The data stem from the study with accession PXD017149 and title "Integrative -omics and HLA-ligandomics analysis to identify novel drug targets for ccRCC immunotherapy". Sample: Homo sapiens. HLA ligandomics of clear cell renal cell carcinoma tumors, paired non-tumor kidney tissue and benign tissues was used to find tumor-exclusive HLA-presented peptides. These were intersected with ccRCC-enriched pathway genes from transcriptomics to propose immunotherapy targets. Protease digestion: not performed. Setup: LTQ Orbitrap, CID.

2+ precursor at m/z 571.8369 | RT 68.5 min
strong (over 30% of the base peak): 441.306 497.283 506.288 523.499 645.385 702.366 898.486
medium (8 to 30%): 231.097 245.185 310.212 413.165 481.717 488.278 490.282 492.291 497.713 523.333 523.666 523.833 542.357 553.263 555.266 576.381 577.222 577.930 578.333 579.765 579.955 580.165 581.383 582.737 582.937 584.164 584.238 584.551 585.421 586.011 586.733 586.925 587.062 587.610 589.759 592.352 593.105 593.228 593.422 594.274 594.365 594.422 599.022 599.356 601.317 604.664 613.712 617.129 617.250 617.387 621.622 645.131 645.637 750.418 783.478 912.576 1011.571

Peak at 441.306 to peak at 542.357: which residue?
The residue mass of threonine (T) is 101.048, which matches the gap of 101.051.

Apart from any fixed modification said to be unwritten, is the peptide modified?
No, there is none to report.

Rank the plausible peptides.
TEEKLTPVLL
How sure: confident

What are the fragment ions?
{"y2 +LL": 245.185, "y4 +PV": 441.306, "y5 +T": 542.357, "y8 +EKL": 912.576, "b2 +TE": 231.097, "b5 +EKL": 601.317, "b6 +T": 702.366, "b8 +PV": 898.486, "b9 +L": 1011.571, "b9++": 506.288, "b9-H2O++": 497.283, "PVL internal": 310.212}